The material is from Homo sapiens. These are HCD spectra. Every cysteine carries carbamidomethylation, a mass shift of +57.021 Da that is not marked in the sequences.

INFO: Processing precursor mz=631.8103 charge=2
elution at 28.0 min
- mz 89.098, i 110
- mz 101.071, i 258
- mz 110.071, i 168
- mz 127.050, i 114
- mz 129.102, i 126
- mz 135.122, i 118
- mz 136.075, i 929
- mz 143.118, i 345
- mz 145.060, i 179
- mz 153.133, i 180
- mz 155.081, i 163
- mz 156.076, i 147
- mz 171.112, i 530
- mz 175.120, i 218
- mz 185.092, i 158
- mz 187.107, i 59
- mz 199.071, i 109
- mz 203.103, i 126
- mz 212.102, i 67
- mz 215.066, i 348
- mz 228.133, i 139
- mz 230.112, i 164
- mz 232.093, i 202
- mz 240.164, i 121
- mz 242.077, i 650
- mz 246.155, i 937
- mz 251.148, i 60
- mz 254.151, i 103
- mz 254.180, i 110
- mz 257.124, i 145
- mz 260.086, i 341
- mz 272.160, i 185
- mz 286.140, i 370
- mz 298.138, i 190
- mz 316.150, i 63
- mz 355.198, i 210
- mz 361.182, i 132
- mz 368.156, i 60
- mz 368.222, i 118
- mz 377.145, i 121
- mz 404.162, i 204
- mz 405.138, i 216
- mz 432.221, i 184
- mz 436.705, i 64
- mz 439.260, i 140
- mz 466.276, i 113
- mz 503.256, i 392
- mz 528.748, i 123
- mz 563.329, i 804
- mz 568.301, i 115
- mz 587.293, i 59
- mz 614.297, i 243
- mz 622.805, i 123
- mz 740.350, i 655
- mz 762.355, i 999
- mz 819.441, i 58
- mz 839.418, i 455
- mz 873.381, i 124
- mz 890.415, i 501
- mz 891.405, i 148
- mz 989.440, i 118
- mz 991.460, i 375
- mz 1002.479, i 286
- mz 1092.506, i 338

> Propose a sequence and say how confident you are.
VATTQMQAADAR
How sure: high, 99%

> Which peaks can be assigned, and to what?
immonium Q 101.071, a2 143.118, b2 171.112, y1 175.120, y2 246.155, b3-H2O 254.151, b3 272.160, b4-H2O 355.198, y3 361.182, y4 432.221, y8-H2O²⁺ 436.705, y5 503.256, b6-H2O 614.297, p-H2O²⁺ 622.805, y7 762.355, y8-NH3 873.381, y8 890.415, y9 991.460, y10 1092.506

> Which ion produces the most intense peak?
You are looking at y7 at m/z 762.355, which corresponds to the last 7 residues (MQAADAR), charge 1+.

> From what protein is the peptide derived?
Aminopeptidase N (ANPEP, P15144), residues 207 to 218.